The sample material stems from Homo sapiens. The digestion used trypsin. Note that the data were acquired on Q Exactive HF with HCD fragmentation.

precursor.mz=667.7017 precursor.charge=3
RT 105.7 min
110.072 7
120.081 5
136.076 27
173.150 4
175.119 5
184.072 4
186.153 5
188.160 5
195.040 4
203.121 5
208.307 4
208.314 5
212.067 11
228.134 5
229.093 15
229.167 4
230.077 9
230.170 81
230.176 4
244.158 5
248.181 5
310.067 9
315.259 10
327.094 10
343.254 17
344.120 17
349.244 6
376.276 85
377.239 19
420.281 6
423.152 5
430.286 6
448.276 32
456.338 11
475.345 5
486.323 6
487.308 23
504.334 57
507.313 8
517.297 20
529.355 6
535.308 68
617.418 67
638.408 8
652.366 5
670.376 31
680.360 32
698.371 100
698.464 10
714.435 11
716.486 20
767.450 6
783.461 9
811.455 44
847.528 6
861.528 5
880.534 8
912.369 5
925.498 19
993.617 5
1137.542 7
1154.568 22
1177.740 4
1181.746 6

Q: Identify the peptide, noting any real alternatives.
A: (tmt)-FASYINNDMVLQK(tmt)
Confidence in the match: 0.99

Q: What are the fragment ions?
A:
imm(F)	120.081
imm(Y)	136.076
internal IN	228.134
internal NN	229.093
internal ND	230.077
cleaved tag	230.170
y2-NH3(2+)	244.158
internal NND	344.120
a1	349.244
y1	376.276
b1	377.239
a2	420.281
b2	448.276
y2-H2O	486.323
y2-NH3	487.308
y2	504.334
a3	507.313
b3-H2O	517.297
b3	535.308
y3	617.418
y9(2+)	652.366
a4	670.376
b4-H2O	680.360
b4	698.371
y4	716.486
a5	783.461
b5	811.455
y5	847.528
b6	925.498
b8-NH3	1137.542
b8	1154.568

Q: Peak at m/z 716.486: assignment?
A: You are looking at y4 at m/z 716.486, which corresponds to the last 4 residues (VLQK), charge 1+.

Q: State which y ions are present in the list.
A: y1, y2, y3, y4, y5 and y9.

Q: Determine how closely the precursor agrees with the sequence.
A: That is an error of +1.3 ppm, since the calculated m/z is 667.7008.